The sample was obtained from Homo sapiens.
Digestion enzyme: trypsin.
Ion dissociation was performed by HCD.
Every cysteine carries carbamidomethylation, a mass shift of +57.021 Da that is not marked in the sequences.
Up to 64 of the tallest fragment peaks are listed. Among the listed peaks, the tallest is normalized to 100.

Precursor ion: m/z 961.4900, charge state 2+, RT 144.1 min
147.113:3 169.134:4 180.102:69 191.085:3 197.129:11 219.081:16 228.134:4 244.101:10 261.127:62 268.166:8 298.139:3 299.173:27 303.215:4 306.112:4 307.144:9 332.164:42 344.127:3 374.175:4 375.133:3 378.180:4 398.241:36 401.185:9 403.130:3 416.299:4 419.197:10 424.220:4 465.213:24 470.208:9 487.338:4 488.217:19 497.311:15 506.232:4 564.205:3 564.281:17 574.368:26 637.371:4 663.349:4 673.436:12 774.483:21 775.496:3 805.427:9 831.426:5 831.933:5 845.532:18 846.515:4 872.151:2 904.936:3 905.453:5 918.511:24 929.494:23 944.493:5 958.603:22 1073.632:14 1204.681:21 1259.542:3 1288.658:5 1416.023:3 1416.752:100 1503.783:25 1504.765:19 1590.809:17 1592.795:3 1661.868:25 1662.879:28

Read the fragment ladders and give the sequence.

For precursor m/z 961.4900 and charge 2+: neutral mass 1920.965 Da.

We read the y series from the C-terminus, starting from water plus a proton (19.018):
y1 147.113: +128.095 = K
y2 303.215: +156.102 = R
y3 416.299: +113.084 = L/I
y4 487.338: +71.039 = A
y5 574.368: +87.030 = S
y6 673.436: +99.068 = V
y7 774.483: +101.047 = T
y8 845.532: +71.049 = A
y9 958.603: +113.071 = L/I
y10 1073.632: +115.029 = D
y11 1204.681: +131.049 = M
y13 1416.752: +212.071 = a gap that may be D + P (this step gives no order)
y14 1503.783: +87.031 = S
y15 1590.809: +87.026 = S
Delta (MH+ - last y): 331.16 = an unresolved gap

b ladder, read from the N-terminal end, beginning with a proton (1.007):
b2 261.127: +260.120 = a gap that may be L/I + M(+15.99), or P + Y (this step gives no order)
b3 332.164: +71.037 = A
b4 419.197: +87.033 = S
b5 506.232: +87.035 = S

From these steps alone: <gap 260.120>ASS<gap 212.071>MDLATVSALRK. L = Leu or Ile.

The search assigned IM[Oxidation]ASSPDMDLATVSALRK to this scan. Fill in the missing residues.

IM[Oxidation] accounts for the 260.120 gap (calc. 260.119).
PD accounts for the 212.071 gap (calc. 212.080).
Whole peptide: calculated 1920.965 Da, measured 1920.965.

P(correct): 0.99
Annotated peaks: 147.113 y1, 303.215 y2, 416.299 y3, 487.338 y4, 574.368 y5, 673.436 y6, 774.483 y7, 845.532 y8, 958.603 y9, 1073.632 y10, 1204.681 y11, 1416.752 y13, 1503.783 y14, 1590.809 y15, 1661.868 y16, 831.426 y16 2+, 261.127 b2, 332.164 b3, 419.197 b4, 506.232 b5, 197.129 b2-CH4SO, 268.166 b3-CH4SO, 401.185 b4-H2O, 488.217 b5-H2O, 929.494 parent-CH4SO 2+, 191.085 int. M[Oxidation]A-CO, 219.081 int. M[Oxidation]A, 306.112 int. M[Oxidation]AS, 344.127 int. PDM, 831.933 y16 2+ 13C, 1662.879 y16 13C